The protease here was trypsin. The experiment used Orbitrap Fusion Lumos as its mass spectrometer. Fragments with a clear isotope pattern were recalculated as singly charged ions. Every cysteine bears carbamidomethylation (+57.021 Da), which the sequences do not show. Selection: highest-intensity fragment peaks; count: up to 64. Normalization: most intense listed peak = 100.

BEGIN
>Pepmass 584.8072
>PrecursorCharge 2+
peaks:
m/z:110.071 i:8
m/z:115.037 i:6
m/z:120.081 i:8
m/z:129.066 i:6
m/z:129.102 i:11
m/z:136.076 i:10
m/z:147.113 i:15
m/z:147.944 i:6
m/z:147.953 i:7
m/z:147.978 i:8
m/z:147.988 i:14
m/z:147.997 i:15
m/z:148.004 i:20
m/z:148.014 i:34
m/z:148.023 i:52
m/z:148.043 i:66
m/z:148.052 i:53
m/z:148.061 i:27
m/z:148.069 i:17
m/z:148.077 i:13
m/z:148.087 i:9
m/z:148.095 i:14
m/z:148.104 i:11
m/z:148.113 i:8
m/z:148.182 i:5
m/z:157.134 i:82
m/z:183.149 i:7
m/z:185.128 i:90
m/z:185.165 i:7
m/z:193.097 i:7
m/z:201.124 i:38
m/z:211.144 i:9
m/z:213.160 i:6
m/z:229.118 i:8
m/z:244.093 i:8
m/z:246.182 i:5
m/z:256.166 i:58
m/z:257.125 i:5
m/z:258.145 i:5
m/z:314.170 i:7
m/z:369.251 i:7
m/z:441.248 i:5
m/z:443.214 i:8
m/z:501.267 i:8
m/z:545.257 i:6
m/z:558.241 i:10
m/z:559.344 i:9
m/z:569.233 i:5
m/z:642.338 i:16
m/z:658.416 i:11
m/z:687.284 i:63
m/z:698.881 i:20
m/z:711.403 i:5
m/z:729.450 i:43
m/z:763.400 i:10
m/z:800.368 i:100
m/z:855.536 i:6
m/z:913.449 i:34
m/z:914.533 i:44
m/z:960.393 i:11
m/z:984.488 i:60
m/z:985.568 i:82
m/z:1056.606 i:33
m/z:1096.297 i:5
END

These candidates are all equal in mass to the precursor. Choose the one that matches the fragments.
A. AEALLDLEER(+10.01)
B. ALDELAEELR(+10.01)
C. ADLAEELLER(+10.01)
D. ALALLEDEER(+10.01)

(D)
Matching the b and y ions to the spectrum gives 4 for A, 3 for B, 3 for C and 10 for D.

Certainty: 0.99
Peak labels:
157.134  a2
185.128  b2
256.166  b3
314.170  y2
369.251  b4
443.214  y3
558.241  y4
687.284  y5
800.368  y6
913.449  y7
984.488  b9